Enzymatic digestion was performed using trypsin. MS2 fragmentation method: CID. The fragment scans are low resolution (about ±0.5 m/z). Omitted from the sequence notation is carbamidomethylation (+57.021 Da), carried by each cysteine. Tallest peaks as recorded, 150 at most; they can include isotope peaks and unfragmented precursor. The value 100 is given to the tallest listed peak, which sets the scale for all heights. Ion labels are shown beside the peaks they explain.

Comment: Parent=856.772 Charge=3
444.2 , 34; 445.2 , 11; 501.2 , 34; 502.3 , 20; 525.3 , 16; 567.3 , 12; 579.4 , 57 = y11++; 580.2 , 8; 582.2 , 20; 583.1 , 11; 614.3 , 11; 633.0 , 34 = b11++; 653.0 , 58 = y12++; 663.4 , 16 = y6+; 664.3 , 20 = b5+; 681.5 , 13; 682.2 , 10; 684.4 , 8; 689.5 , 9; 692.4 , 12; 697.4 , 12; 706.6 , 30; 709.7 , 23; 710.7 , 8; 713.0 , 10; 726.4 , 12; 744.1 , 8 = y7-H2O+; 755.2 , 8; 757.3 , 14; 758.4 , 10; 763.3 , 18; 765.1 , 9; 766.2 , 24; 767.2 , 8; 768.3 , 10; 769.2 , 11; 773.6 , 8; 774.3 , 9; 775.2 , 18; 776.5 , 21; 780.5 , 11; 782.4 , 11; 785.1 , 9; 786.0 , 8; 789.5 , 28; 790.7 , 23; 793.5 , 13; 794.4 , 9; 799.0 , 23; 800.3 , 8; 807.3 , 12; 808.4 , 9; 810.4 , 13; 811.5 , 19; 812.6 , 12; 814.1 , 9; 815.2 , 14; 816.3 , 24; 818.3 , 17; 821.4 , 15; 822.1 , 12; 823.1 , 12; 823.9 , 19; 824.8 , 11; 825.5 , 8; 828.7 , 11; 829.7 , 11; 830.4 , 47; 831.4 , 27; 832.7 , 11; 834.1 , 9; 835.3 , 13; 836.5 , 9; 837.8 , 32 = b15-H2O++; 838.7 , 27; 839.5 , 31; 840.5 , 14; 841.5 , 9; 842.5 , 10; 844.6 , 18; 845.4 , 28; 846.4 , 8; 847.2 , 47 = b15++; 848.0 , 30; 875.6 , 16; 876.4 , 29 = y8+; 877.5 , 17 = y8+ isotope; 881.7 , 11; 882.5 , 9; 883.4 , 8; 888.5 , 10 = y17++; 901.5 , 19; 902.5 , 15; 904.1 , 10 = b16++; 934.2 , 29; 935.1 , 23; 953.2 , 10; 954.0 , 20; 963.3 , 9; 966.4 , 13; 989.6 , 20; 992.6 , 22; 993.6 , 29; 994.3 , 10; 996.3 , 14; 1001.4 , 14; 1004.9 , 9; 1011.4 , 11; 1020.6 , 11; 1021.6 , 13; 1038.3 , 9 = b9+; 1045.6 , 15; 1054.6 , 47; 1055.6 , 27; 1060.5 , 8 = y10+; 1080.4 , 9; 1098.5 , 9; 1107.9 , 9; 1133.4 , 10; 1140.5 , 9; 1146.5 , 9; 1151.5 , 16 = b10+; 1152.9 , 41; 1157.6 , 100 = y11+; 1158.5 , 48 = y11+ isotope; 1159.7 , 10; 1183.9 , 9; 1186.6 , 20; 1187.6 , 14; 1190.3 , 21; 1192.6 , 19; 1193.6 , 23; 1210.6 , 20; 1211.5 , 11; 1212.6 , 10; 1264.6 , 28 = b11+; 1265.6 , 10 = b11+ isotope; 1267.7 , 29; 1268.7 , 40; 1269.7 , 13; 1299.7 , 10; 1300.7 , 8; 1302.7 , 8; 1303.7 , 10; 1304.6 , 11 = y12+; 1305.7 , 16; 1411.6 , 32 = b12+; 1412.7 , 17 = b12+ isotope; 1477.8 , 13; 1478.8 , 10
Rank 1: LYQMQESGTLLFPAINVNDSVTK
Probability correct: 0.98
Modified residues: none; Elemental formula: C114H182N28O37S